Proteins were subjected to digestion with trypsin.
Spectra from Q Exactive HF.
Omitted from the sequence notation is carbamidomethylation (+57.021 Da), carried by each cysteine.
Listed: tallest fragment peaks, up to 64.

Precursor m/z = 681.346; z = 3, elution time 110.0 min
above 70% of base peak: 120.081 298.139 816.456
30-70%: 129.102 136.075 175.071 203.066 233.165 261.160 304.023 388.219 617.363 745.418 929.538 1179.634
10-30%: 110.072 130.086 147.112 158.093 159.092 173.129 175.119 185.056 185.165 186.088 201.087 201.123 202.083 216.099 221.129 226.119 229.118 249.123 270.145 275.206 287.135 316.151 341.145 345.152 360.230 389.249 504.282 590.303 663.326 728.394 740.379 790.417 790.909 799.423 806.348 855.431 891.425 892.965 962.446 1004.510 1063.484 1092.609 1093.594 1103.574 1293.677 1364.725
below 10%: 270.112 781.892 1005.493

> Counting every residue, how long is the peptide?
Residues: 18.

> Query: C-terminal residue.
Lysine, i.e. K.

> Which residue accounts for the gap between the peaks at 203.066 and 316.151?
The spacing of 113.085 matches leucine or isoleucine (L/I), whose residue mass is 113.084.

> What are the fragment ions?
- 147.112: y1+ +K
- 275.206: y2+ +K
- 389.249: y3+ +N
- 504.282: y4+ +D
- 617.363: y5+ +L
- 745.418: y6+ +Q
- 816.456: y7+ +A
- 929.538: y8+ +L
- 1092.609: y9+ +Y
- 1179.634: y10+ +S
- 1293.677: y11+ +N
- 1364.725: y12+ +A
- 790.417: y14++ +TN
- 203.066: b2+ +DS
- 316.151: b3+ +L
- 129.102: y1-H2O+
- 130.086: y1-NH3+
- 728.394: y6-NH3+
- 799.423: y7-NH3+
- 781.892: y14-NH3++
- 855.431: y15-NH3++
- 185.056: b2-H2O+
- 298.139: b3-H2O+
- 175.071: a2+
- 158.093: int. NA-CO
- 173.129: int. SL-CO
- 186.088: int. NA
- 201.123: int. SL
- 202.083: int. NS
- 216.099: int. TN
- 221.129: int. FT-CO
- 229.118: int. LD
- 233.165: int. LF-CO
- 249.123: int. FT
- 261.160: int. LF
- 287.135: int. TNA
- 120.081: immonium F
- 136.075: immonium Y

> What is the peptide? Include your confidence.
DSLFTNANSYLAQLDNKK (99%)

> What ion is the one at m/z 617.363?
The peak at m/z 617.363 comes from y5+, that is, the last 5 residues (LDNKK), charge 1+.

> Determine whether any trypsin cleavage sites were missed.
Yes; the enzyme missed 1, after K17.

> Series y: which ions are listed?
y1, y2, y3, y4, y5, y6, y7, y8, y9, y10, y11, y12 and y14.

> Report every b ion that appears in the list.
b2 and b3.